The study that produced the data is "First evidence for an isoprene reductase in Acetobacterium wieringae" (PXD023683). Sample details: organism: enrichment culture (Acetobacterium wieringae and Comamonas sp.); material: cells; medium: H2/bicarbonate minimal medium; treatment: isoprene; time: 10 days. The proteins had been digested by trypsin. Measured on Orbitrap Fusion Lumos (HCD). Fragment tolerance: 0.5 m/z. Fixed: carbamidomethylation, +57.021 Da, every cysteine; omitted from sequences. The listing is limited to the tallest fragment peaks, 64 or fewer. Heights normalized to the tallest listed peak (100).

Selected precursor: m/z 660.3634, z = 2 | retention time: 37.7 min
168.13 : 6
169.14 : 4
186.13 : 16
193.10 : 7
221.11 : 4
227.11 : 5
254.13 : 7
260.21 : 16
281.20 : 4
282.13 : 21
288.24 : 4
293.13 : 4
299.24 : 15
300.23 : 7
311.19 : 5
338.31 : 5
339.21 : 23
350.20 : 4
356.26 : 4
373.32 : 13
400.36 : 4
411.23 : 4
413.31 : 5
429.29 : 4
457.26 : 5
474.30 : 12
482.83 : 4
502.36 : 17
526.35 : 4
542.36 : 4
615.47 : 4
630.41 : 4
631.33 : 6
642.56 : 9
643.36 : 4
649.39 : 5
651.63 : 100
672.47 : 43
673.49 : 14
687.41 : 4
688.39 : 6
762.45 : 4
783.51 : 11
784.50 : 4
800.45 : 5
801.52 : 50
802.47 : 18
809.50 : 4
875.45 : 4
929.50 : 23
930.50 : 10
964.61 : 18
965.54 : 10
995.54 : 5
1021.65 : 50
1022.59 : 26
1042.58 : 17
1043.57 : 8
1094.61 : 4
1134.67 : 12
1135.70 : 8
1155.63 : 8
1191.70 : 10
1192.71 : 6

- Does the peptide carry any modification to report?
  No modifications to list.

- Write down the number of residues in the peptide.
  Length: 12 residues.

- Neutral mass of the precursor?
  Taking the proton mass 1.00728 off the m/z and then multiplying by 2 gives 1318.712 Da.

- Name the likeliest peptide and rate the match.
  1. QGLGYEGLELLK | 0.99

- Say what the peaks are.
  - b2-H2O, 168.13
- b2, 186.13
- y2, 260.21
- b3-H2O, 281.20
- b3-NH3, 282.13
- b3, 299.24
- b4-H2O, 338.31
- b4-NH3, 339.21
- y3, 373.32
- y8 2+, 482.83
- y4, 502.36
- y5, 615.47
- b6-H2O, 630.41
- b6-NH3, 631.33
- precursor-H2O 2+, 651.63
- y6, 672.47
- y6 isotope, 673.49
- b7-H2O, 687.41
- b7-NH3, 688.39
- y7-H2O, 783.51
- b8-H2O, 800.45
- y7, 801.52
- y7 isotope, 802.47
- b9-H2O, 929.50
- y8, 964.61
- y8 isotope, 965.54
- y9, 1021.65
- y9 isotope, 1022.59
- b10-H2O, 1042.58
- y10, 1134.67
- y10 isotope, 1135.70
- b11-H2O, 1155.63
- y11, 1191.70
- y11 isotope, 1192.71

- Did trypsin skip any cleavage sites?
  The peptide contains none.

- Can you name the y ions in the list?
  y2, y3, y4, y5, y6, y7, y8, y9, y10 and y11.

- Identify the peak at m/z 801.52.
  m/z 801.52 is assigned as y7, that is, the last 7 residues (EGLELLK), charge 1+.

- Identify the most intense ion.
  You are looking at precursor-H2O 2+ at m/z 651.63, which corresponds to the whole peptide after loss of water.